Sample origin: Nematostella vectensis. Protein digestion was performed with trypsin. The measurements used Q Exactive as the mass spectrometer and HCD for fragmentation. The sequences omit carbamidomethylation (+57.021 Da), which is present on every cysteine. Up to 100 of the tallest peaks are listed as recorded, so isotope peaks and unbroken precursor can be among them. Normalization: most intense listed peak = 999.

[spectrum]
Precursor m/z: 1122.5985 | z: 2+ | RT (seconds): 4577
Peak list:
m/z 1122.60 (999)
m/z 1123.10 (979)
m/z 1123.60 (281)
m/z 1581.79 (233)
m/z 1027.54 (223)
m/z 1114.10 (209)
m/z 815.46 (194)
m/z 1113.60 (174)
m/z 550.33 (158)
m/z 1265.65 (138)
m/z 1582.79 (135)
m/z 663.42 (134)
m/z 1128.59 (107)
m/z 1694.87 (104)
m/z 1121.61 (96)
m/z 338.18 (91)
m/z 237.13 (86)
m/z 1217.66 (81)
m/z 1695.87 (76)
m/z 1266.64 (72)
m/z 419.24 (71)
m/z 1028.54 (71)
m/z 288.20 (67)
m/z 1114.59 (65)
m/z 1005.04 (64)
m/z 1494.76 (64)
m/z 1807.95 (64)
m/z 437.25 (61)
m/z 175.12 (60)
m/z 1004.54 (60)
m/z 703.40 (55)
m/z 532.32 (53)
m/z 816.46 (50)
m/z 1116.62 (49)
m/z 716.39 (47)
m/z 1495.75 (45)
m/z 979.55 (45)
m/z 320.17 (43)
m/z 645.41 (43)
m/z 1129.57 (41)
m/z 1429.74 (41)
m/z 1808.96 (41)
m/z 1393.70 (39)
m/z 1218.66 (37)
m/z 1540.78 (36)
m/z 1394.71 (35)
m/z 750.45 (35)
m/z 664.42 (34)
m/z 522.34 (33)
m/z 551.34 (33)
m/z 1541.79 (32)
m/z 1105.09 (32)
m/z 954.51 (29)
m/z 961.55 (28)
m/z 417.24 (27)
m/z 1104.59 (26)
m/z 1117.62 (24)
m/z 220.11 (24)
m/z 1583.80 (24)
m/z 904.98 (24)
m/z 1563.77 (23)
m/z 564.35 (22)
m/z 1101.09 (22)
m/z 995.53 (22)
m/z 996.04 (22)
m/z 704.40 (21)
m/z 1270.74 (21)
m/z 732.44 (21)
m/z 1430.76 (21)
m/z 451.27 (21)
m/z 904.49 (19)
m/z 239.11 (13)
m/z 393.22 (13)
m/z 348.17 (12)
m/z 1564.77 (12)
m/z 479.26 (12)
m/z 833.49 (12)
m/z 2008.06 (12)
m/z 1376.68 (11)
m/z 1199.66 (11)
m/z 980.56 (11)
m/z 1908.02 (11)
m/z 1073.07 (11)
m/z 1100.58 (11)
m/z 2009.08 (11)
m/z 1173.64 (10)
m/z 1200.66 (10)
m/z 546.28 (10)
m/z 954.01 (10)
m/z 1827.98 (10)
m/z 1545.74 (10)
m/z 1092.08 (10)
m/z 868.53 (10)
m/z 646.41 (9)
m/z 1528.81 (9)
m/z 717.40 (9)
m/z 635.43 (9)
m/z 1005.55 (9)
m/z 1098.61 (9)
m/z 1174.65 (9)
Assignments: {"175.12": "y_1", "237.13": "b_2", "239.11": "HT internal", "288.20": "y_2", "320.17": "b_3-H2O", "338.18": "b_3", "417.24": "y_3", "419.24": "b_4-H2O", "437.25": "b_4", "451.27": "HTVL internal", "522.34": "a_5", "532.32": "b_5-H2O", "546.28": "y_4", "550.33": "b_5", "551.34": "b_5 isotope", "635.43": "a_6", "645.41": "b_6-H2O", "663.42": "b_6", "664.42": "b_6 isotope", "716.39": "y_6", "717.40": "y_6 isotope", "732.44": "b_7-H2O", "750.45": "b_7", "815.46": "y_7", "816.46": "y_7 isotope", "833.49": "b_8-H2O", "904.49": "y_16^2+", "904.98": "y_16^2+ isotope", "954.01": "y_17^2+", "961.55": "b_9-H2O", "979.55": "b_9", "980.56": "b_9 isotope", "995.53": "y_18-H2O^2+", "996.04": "y_18-H2O^2+ isotope", "1004.54": "y_18^2+", "1005.04": "y_18^2+ isotope", "1005.55": "y_18^2+ 2nd isotope", "1027.54": "y_9", "1028.54": "y_9 isotope", "1073.07": "y_19^2+", "1098.61": "b_10-H2O", "1113.60": "precursor-H2O^2+", "1114.10": "precursor-H2O^2+ isotope", "1114.59": "precursor-H2O^2+ 2nd isotope", "1116.62": "b_10", "1117.62": "b_10 isotope", "1122.60": "precursor^2+", "1123.10": "precursor^2+ isotope", "1123.60": "precursor^2+ 2nd isotope", "1128.59": "y_10", "1199.66": "b_11-H2O", "1200.66": "b_11-H2O isotope", "1217.66": "b_11", "1218.66": "b_11 isotope", "1265.65": "y_11", "1266.64": "y_11 isotope", "1376.68": "y_12-NH3", "1393.70": "y_12", "1394.71": "y_12 isotope", "1429.74": "b_13", "1494.76": "y_13", "1528.81": "b_14", "1563.77": "y_14-H2O", "1564.77": "y_14-H2O isotope", "1581.79": "y_14", "1582.79": "y_14 isotope", "1583.80": "y_14 2nd isotope", "1694.87": "y_15", "1695.87": "y_15 isotope", "1807.95": "y_16", "1808.96": "y_16 isotope", "1827.98": "b_17", "2008.06": "y_18", "2009.08": "y_18 isotope"}
ID: VHTVLISTQHTPDVGIEEIR
Confidence: confident, 99%
PTMs: none | Precursor error: -3.8 ppm | Bond coverage: 17 of 19 | Protein match: S-adenosylmethionine synthase (NEMVEDRAFT_v1g181936, A7RTZ9) | Position in protein: 234-253 | Species: Nematostella vectensis | Order not fixed by the main ion series: P12-D13, G15-I16